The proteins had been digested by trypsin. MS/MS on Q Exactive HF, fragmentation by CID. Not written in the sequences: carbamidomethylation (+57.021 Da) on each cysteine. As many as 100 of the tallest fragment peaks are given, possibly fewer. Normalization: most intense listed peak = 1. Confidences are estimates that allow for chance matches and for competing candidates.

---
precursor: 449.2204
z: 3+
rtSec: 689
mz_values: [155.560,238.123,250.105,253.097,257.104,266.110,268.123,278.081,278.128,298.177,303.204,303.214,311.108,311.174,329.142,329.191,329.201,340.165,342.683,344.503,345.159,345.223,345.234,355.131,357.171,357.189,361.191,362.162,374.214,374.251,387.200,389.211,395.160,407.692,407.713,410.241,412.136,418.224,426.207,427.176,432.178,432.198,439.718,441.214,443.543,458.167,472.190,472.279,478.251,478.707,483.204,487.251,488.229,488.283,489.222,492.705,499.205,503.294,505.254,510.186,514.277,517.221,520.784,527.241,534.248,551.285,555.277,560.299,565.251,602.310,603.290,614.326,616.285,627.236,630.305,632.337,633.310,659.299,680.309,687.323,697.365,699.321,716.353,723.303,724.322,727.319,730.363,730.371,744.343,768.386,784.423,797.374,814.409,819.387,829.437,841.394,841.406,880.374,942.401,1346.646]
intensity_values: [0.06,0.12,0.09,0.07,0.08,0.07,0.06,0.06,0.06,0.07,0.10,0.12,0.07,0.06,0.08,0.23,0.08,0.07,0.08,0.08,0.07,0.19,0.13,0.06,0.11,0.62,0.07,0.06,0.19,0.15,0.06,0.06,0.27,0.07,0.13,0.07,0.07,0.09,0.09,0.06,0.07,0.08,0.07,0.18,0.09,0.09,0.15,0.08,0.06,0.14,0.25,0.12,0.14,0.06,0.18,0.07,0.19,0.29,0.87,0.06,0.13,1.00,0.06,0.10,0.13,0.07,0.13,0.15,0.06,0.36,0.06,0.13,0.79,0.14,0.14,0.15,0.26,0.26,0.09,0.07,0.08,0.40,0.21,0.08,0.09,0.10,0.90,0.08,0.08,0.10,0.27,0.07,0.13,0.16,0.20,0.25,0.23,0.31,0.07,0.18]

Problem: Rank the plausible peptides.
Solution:
1. RAECLT[Dehydrated]QCAVR (prob. 0.90)

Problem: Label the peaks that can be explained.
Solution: 250.105 b4-H2O^2, 329.191 a3, 340.165 b3-NH3, 345.223 y3, 357.171 b6^2, 357.189 b3, 443.543 precursor-NH3^3, 488.229 y4-NH3, 489.222 a4, 492.705 b8-NH3^2, 499.205 b4-H2O, 505.254 y4, 517.221 b4, 602.310 a5, 616.285 y5-NH3, 630.305 b5, 633.310 y5, 699.321 y6-NH3, 716.353 y6, 829.437 y7, 841.394 b7

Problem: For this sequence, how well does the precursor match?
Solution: Using the theoretical m/z of 449.2203, one obtains an error of +0.2 ppm.

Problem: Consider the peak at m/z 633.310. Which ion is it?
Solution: The ion at m/z 633.310 is y5, corresponding to the last 5 residues (QCAVR), charge 1+.